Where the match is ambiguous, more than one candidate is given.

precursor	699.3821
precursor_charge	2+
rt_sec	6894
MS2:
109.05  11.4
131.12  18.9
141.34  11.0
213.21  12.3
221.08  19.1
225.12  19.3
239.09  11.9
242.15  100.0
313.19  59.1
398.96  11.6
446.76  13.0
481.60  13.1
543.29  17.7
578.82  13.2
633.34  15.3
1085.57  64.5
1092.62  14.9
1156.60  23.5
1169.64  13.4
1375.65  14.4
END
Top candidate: IQAPLQNPM(ox)NKK
Match confidence: 90%
Not ruled out: none found
PTMs: oxidation on M9
Chemical formula: C60H104N18O18S
Calculated mass: 1396.7497 Da
Mass error: -0.0 ppm
Explained intensity: 69%
Neutral mass: 1396.750 Da
Stretches of unproven order: I1-Q2, P4-N7, P8-K12
Fragment annotation: b2 (242.15), y9 (1085.57), b3 (313.19), y10 (1156.60), b2-17 (225.12), y9^2+ (543.29), y5 (633.34), y10-64 (1092.62), y10^2+ (578.82)

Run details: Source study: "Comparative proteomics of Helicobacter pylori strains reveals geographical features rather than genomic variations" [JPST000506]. Sample conditions: organism: Helicobacter pylori. Proteins were subjected to digestion with trypsin.